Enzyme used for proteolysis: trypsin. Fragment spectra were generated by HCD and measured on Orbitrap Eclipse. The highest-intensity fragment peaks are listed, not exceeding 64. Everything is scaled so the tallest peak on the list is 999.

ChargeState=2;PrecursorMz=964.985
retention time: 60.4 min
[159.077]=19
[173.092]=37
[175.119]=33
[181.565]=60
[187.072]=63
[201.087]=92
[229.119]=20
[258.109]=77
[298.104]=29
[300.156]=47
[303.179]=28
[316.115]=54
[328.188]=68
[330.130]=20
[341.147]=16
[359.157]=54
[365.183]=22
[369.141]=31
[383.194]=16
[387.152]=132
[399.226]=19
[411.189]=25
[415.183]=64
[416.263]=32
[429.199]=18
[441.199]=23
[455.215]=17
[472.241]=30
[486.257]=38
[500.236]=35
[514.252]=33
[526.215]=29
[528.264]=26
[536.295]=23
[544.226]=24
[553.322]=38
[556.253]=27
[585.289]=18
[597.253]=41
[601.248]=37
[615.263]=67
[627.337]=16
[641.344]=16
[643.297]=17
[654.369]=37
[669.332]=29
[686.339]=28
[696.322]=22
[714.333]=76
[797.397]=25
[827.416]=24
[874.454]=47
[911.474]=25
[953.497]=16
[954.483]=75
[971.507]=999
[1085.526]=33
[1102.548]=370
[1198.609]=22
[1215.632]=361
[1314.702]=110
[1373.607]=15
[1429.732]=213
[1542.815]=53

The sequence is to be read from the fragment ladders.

The precursor sits at m/z 964.985 with charge 2+, so the neutral mass is 1927.955 Da.

Reading the y ions from the C-terminus, with water plus a proton (19.018) as the start:
y1 175.119: +156.101 = R
y2 303.179: +128.060 = Q
y3 416.263: +113.084 = L/I
y4 553.322: +137.059 = H
y5 654.369: +101.047 = T
y7 874.454: +220.085 = perhaps G + Y (order unknown)
y8 971.507: +97.053 = P
y9 1102.548: +131.041 = M
y10 1215.632: +113.084 = L/I
y11 1314.702: +99.070 = V
y12 1429.732: +115.030 = D
y13 1542.815: +113.083 = L/I
From the last y ion up to MH+: 386.15 = a gap, left open

Starting from a proton (1.007), the b series reads from the N-terminus:
b2 201.087: +200.080 = perhaps A + E (order unknown)
b3 258.109: +57.022 = G
b4 387.152: +129.043 = E
b5 500.236: +113.084 = L/I
b6 615.263: +115.027 = D
b7 714.333: +99.070 = V
b8 827.416: +113.083 = L/I

Sequence with mass gaps: <200.080>GELDVLMP<220.085>THLQR. L stands for leucine or isoleucine, which have the same mass.

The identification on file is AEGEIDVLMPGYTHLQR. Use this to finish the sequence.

- AE: calculated 200.080, observed 200.080
- GY: calculated 220.085, observed 220.085
Whole peptide: calculated 1927.946 Da, measured 1927.955.

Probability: 99%
Ion assignments: internal-EG-CO at 159.077 | a2+ at 173.092 | y1+ at 175.119 | internal-EG at 187.072 | b2+ at 201.087 | internal-ID at 229.119 | b3+ at 258.109 | internal-EGE-H2O at 298.104 | internal-GEI at 300.156 | y2+ at 303.179 | internal-EGE at 316.115 | internal-IDV at 328.188 | a4+ at 359.157 | b4-H2O+ at 369.141 | b4+ at 387.152 | internal-GEID at 415.183 | y3+ at 416.263 | internal-EGEI at 429.199 | a5+ at 472.241 | y8++ at 486.257 | b5+ at 500.236 | y4-NH3+ at 536.295 | y4+ at 553.322 | internal-PGYTH at 556.253 | b6-H2O+ at 597.253 | b6+ at 615.263 | y5+ at 654.369 | internal-PGYTHL at 669.332 | a7+ at 686.339 | b7-H2O+ at 696.322 | b7+ at 714.333 | b8+ at 827.416 | y7+ at 874.454 | y8-H2O+ at 953.497 | y8-NH3+ at 954.483 | y8+ at 971.507 | y9-NH3+ at 1085.526 | y9+ at 1102.548 | y10-NH3+ at 1198.609 | y10+ at 1215.632 | y11+ at 1314.702 | y12+ at 1429.732 | y13+ at 1542.815